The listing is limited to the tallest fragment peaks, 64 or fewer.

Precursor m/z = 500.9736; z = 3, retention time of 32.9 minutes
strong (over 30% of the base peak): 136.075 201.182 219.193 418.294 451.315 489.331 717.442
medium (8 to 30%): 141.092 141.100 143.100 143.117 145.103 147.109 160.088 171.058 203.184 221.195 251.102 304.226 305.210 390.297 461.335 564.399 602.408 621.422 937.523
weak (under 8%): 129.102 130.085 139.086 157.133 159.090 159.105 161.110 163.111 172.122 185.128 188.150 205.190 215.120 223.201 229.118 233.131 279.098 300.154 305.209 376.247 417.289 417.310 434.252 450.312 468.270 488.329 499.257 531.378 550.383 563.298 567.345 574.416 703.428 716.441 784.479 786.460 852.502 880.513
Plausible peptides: {"(itraq8)-LALDYGIK(itraq8)": "50%", "(itraq8)-LAIDYGIK(itraq8)": "50%"}
The sequence fits with Ile and with Leu.
Ions assigned for the leading candidate:
  136.08 imm Y
  157.13 internal-AL-CO
  185.13 internal-AL
  229.12 internal-LD
  251.10 internal-DY-CO
  279.10 internal-DY
  300.15 internal-ALD
  305.21 intact tag
  390.30 a(1)
  418.29 b(1)
  451.32 y(1)
  461.34 a(2)
  489.33 b(2)
  564.40 y(2)
  574.42 a(3)
  602.41 b(3)
  621.42 y(3)
  717.44 b(4)
  784.48 y(4)
  937.52 b(6)

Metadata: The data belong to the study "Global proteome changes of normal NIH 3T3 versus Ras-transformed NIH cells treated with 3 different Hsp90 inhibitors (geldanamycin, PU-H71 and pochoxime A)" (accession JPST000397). The sample was prepared from Mus musculus. Cell pellets after 24 h inhibitor or DMSO treatment; tryptic digestion, iTRAQ 8-plex labelling, peptide fractionation, LC-MS/MS on TripleTOF 5600, quantification with ProteinPilot. Experimental condition: material: cultured fibroblast cells; time: 24 h treatment; medium: DMEM with 10% fetal bovine serum; mixed in run: normal NIH-3T3 and Ras-transformed NIH-3T3 cells treated with vehicle (DMSO), geldanamycin, PU-H71 or pochoxime A. Proteins were digested with trypsin. MS used: TripleTOF 5600.